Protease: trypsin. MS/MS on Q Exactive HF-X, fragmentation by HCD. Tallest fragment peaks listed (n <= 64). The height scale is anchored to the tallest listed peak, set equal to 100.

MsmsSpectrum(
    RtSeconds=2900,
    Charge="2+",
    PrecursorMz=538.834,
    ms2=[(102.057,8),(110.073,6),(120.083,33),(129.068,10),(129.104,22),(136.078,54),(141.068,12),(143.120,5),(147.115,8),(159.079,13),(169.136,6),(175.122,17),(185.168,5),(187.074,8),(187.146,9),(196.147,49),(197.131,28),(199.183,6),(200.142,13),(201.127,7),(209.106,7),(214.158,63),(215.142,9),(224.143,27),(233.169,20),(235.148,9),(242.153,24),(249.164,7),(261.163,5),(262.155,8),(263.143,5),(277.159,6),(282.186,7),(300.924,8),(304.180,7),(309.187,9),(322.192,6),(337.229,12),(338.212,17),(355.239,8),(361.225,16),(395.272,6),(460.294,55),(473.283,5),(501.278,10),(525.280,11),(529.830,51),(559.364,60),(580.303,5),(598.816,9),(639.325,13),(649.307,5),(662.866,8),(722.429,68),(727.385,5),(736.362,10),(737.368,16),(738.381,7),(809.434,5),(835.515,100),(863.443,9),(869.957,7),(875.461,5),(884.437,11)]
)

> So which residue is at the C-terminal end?
Arginine (R)

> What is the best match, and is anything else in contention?
QILYVVVSR [high]

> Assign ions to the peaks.
- y7, 835.52
- y6, 722.43
- a2, 214.16
- y5, 559.36
- y4, 460.29
- Imm-Y, 136.08
- precursor-H2O²⁺, 529.83
- b2-H2O, 224.14
- b2, 242.15
- y1, 175.12
- b3-NH3, 338.21
- y3, 361.23
- b3-H2O, 337.23
- b4-NH3, 501.28
- internal YV-CO, 235.15
- y2, 262.16
- b3, 355.24
- internal LY-CO, 249.16
- internal LY, 277.16
- internal YV, 263.14

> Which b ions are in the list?
b2 and b3.